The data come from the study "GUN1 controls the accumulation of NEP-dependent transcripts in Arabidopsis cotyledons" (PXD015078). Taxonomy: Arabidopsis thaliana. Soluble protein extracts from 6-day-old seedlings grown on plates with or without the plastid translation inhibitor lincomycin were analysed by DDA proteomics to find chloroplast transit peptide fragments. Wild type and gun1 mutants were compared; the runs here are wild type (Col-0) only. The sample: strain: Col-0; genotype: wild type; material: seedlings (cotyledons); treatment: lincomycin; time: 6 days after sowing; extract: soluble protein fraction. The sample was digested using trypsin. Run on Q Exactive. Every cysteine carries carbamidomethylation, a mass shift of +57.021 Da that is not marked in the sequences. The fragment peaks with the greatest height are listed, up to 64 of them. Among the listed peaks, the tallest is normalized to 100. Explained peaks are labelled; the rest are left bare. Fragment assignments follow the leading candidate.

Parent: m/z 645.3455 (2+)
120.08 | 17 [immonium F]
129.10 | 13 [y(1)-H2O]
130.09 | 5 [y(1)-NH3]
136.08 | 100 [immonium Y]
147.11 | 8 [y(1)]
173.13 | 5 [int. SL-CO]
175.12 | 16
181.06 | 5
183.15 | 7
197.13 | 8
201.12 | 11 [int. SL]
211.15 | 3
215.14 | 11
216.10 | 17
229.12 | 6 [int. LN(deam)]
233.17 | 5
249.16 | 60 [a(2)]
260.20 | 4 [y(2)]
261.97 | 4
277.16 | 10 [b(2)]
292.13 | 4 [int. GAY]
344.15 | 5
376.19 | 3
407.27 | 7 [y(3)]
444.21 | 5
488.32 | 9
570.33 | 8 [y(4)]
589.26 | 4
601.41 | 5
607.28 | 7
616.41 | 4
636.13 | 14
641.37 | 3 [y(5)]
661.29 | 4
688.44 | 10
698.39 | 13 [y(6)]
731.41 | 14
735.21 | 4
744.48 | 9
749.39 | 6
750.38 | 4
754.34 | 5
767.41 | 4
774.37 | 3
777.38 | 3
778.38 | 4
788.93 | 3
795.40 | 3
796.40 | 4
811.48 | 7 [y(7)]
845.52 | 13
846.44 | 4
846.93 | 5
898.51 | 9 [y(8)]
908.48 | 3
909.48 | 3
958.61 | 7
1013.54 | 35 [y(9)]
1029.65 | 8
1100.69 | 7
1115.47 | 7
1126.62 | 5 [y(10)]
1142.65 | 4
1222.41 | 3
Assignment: YLN(deam)SLGAYFIK
Estimated confidence: 99%
Modifications: deamidation on N3
Formula: C63H92N12O17
Calculated monoisotopic mass: 1288.6703 Da
Precursor mass error: +4.7 ppm
Share of listed intensity explained: 54%
Bonds covered: 10 of 10
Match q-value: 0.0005
Observed mass: 1288.676 Da